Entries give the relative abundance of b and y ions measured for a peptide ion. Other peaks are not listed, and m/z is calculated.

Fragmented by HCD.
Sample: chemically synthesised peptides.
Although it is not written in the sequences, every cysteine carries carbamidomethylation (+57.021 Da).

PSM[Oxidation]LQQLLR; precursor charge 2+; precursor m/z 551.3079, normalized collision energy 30
175.119,"35" "y(1)"
185.092,"38" "b(2)"
288.203,"25" "y(2)"
332.127,"34" "b(3)"
401.287,"21" "y(3)"
445.212,"15" "b(4)"
459.266,"10" "y(7) 2+"
502.781,"14" "y(8) 2+"
529.346,"51" "y(4)"
573.270,"9" "b(5)"
657.404,"86" "y(5)"
701.329,"7" "b(6)"
770.488,"87" "y(6)"
814.413,"6" "b(7)"
917.524,"47" "y(7)"
927.497,"5" "b(8)"
1004.556,"100" "y(8)"

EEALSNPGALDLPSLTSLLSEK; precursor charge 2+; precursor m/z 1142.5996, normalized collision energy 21
147.113,"4" "y(1)"
259.092,"2" "b(2)"
276.155,"7" "y(2)"
330.130,"14" "b(3)"
363.187,"32" "y(3)"
443.214,"19" "b(4)"
476.271,"16" "y(4)"
530.246,"14" "b(5)"
589.356,"4" "y(5)"
644.289,"61" "b(6)"
676.388,"12" "y(6)"
741.341,"4" "b(7)"
777.435,"13" "y(7)"
798.363,"6" "b(8)"
820.959,"46" "y(16) 2+"
869.400,"22" "b(9)"
877.980,"21" "y(17) 2+"
890.519,"4" "y(8)"
921.496,"13" "y(18) 2+"
977.551,"4" "y(9)"
978.038,"12" "y(19) 2+"
982.484,"21" "b(10)"
1013.557,"15" "y(20) 2+"
1074.604,"100" "y(10)"
1078.078,"1" "y(21) 2+"
1097.511,"18" "b(11)"
1187.688,"29" "y(11)"
1210.595,"33" "b(12)"
1302.715,"42" "y(12)"
1415.799,"33" "y(13)"
1486.836,"8" "y(14)"
1507.764,"2" "b(15)"
1543.858,"6" "y(15)"
1608.812,"3" "b(16)"
1640.911,"93" "y(16)"
1754.953,"9" "y(17)"
1808.928,"2" "b(18)"
1841.985,"8" "y(18)"
1922.012,"3" "b(19)"

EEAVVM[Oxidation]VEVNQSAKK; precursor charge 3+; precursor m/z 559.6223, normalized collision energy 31
147.113,"7" "y(1)"
259.092,"11" "b(2)"
275.208,"6" "y(2)"
330.130,"2" "b(3)"
346.245,"2" "y(3)"
433.277,"10" "y(4)"
452.248,"2" "y(8) 2+"
501.783,"16" "y(9) 2+"
528.266,"8" "b(5)"
561.336,"5" "y(5)"
575.300,"60" "y(10) 2+"
624.834,"100" "y(11) 2+"
674.369,"21" "y(12) 2+"
675.378,"27" "y(6)"
709.887,"22" "y(13) 2+"
774.447,"28" "y(7)"
903.489,"39" "y(8)"
1002.558,"42" "y(9)"
1149.593,"8" "y(10)"
1248.662,"2" "y(11)"

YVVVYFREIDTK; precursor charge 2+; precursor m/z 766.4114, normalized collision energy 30
147.113,"17" "y(1)"
248.160,"100" "y(2)"
263.139,"81" "b(2)"
362.207,"47" "b(3)"
363.187,"11" "y(3)"
461.276,"8" "b(4)"
476.271,"4" "y(4)"
536.277,"2" "y(8) 2+"
585.811,"13" "y(9) 2+"
605.314,"2" "y(5)"
635.346,"40" "y(10) 2+"
684.880,"9" "y(11) 2+"
761.415,"6" "y(6)"
908.484,"21" "y(7)"
927.509,"1" "b(7)"
1056.551,"6" "b(8)"
1071.547,"57" "y(8)"
1169.635,"9" "b(9)"
1170.615,"52" "y(9)"
1269.684,"47" "y(10)"
1284.662,"84" "b(10)"
1385.710,"7" "b(11)"

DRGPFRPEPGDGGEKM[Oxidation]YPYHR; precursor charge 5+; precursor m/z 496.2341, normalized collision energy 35
156.593,"7" "y(2) 2+"
175.119,"40" "y(1)"
272.135,"6" "b(2)"
286.651,"24" "y(4) 2+"
312.178,"57" "y(2)"
319.163,"1" "b(8) 3+"
329.157,"6" "b(3)"
337.501,"1" "y(7) 3+"
365.193,"20" "b(6) 2+"
368.182,"3" "y(5) 2+"
399.522,"5" "y(9) 3+"
413.720,"6" "b(7) 2+"
418.529,"22" "y(10) 3+"
441.700,"2" "y(6) 2+"
475.241,"46" "y(3)"
478.241,"100" "b(8) 2+"
505.747,"7" "y(7) 2+"
526.767,"1" "b(9) 2+"
555.278,"58" "b(10) 2+"
572.294,"56" "y(4)"
581.602,"7" "b(16) 3+"
598.779,"4" "y(9) 2+"
612.791,"70" "b(11) 2+"
627.290,"11" "y(10) 2+"
635.956,"7" "b(17) 3+"
641.302,"8" "b(12) 2+"
669.813,"10" "b(13) 2+"
684.804,"3" "y(11) 2+"
729.379,"1" "b(6)"
734.334,"16" "b(14) 2+"
735.357,"14" "y(5)"
761.841,"2" "y(13) 2+"
798.382,"20" "b(15) 2+"
882.393,"2" "y(6)"

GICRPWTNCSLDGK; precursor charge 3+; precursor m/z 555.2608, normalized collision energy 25
171.113,"10" "b(2)"
204.134,"6" "y(2)"
319.161,"2" "y(3)"
331.143,"2" "b(3)"
340.158,"2" "y(6) 2+"
385.692,"1" "b(6) 2+"
397.179,"2" "y(7) 2+"
432.245,"2" "y(4)"
436.216,"4" "b(7) 2+"
447.703,"1" "y(8) 2+"
487.245,"2" "b(4)"
493.237,"2" "b(8) 2+"
519.277,"6" "y(5)"
573.253,"2" "b(9) 2+"
589.269,"2" "y(10) 2+"
667.320,"9" "y(11) 2+"
679.308,"7" "y(6)"
747.335,"100" "y(12) 2+"
770.377,"3" "b(6)"
793.351,"7" "y(7)"
871.424,"2" "b(7)"
894.399,"3" "y(8)"
985.467,"1" "b(8)"

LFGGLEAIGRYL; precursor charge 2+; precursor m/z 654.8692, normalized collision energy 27
132.102,"3" "y(1)"
261.160,"78" "b(2)"
295.165,"18" "y(2)"
318.181,"21" "b(3)"
375.203,"33" "b(4)"
451.266,"9" "y(3)"
467.771,"1" "y(8) 2+"
488.287,"18" "b(5)"
507.790,"13" "b(10) 2+"
508.288,"94" "y(4)"
524.793,"3" "y(10) 2+"
589.322,"13" "b(11) 2+"
598.327,"16" "y(11) 2+"
617.329,"10" "b(6)"
621.372,"42" "y(5)"
688.366,"15" "b(7)"
692.409,"54" "y(6)"
801.451,"7" "b(8)"
821.452,"58" "y(7)"
934.536,"11" "y(8)"
991.557,"15" "y(9)"
1014.573,"7" "b(10)"
1048.579,"100" "y(10)"
1177.636,"1" "b(11)"
1195.647,"11" "y(11)"

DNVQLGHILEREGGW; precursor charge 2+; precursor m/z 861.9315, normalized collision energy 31
205.097,"8" "y(1)"
230.077,"100" "b(2)"
262.119,"4" "y(2)"
319.140,"2" "y(3)"
329.146,"58" "b(3)"
457.204,"30" "b(4)"
548.780,"13" "y(9) 2+"
570.288,"11" "b(5)"
577.291,"8" "y(10) 2+"
604.284,"24" "y(5)"
627.310,"5" "b(6)"
633.833,"14" "y(11) 2+"
638.344,"5" "b(11) 2+"
697.862,"16" "y(12) 2+"
702.865,"9" "b(12) 2+"
731.376,"7" "b(13) 2+"
733.326,"24" "y(6)"
747.397,"19" "y(13) 2+"
759.887,"12" "b(14) 2+"
764.369,"25" "b(7)"
804.418,"14" "y(14) 2+"
846.410,"64" "y(7)"
877.453,"14" "b(8)"
959.495,"46" "y(8)"
990.537,"7" "b(9)"
1096.553,"34" "y(9)"
1119.579,"5" "b(10)"
1153.575,"95" "y(10)"
1266.659,"41" "y(11)"
1394.718,"12" "y(12)"
1404.723,"2" "b(12)"

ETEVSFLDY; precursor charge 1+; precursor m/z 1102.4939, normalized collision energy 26
182.081,"6" "y(1)"
231.098,"22" "b(2)"
297.108,"30" "y(2)"
360.140,"100" "b(3)"
410.192,"36" "y(3)"
459.209,"80" "b(4)"
546.241,"71" "b(5)"
557.261,"33" "y(4)"
644.293,"49" "y(5)"
693.309,"78" "b(6)"
743.361,"32" "y(6)"
806.393,"72" "b(7)"
872.404,"6" "y(7)"
921.420,"46" "b(8)"

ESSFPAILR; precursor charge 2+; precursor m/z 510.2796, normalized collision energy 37
175.119,"11" "y(1)"
217.082,"3" "b(2)"
285.192,"18" "y(5) 2+"
288.203,"6" "y(2)"
304.114,"2" "b(3)"
401.287,"7" "y(3)"
472.324,"16" "y(4)"
569.377,"100" "y(5)"
716.445,"8" "y(6)"
803.477,"14" "y(7)"
890.509,"4" "y(8)"

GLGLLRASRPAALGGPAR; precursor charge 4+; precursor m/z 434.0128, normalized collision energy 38
171.113,"19" "b(2)"
175.119,"38" "y(1)"
228.134,"3" "b(3)"
229.130,"3" "y(5) 2+"
246.156,"5" "y(2)"
343.209,"7" "y(3)"
400.230,"7" "y(4)"
405.235,"2" "y(9) 2+"
457.252,"41" "y(5)"
464.944,"6" "y(14) 3+"
502.639,"4" "y(15) 3+"
521.646,"100" "y(16) 3+"
526.802,"8" "y(11) 2+"
546.835,"3" "b(11) 2+"
562.320,"24" "y(12) 2+"
570.336,"16" "y(6)"
582.354,"10" "b(12) 2+"
641.373,"13" "y(7)"
695.917,"3" "b(15) 2+"
712.410,"7" "y(8)"
809.463,"23" "y(9)"

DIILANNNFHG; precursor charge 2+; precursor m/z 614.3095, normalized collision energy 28
213.098,"12" "y(2)"
229.118,"95" "b(2)"
342.202,"78" "b(3)"
360.167,"6" "y(3)"
387.170,"3" "y(7) 2+"
443.712,"10" "y(8) 2+"
455.286,"17" "b(4)"
474.210,"6" "y(4)"
500.254,"20" "y(9) 2+"
526.324,"6" "b(5)"
588.253,"11" "y(5)"
702.295,"42" "y(6)"
773.333,"100" "y(7)"
886.417,"83" "y(8)"
999.501,"24" "y(9)"

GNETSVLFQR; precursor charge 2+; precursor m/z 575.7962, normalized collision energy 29
172.072,"46" "b(2)"
175.119,"14" "y(1)"
301.114,"19" "b(3)"
303.178,"18" "y(2)"
402.162,"5" "b(4)"
450.246,"56" "y(3)"
489.194,"2" "b(5)"
563.330,"87" "y(4)"
588.262,"3" "b(6)"
662.398,"47" "y(5)"
749.430,"100" "y(6)"
850.478,"81" "y(7)"
979.521,"27" "y(8)"

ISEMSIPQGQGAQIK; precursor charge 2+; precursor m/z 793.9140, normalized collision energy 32
147.113,"3" "y(1)"
201.123,"7" "b(2)"
260.197,"1" "y(2)"
330.166,"6" "b(3)"
459.293,"3" "y(4)"
461.206,"1" "b(4)"
463.756,"8" "y(9) 2+"
516.314,"6" "y(5)"
548.238,"3" "b(5)"
701.394,"13" "y(7)"
829.453,"1" "y(8)"
926.505,"100" "y(9)"
1039.589,"6" "y(10)"
1126.621,"6" "y(11)"
1257.662,"2" "y(12)"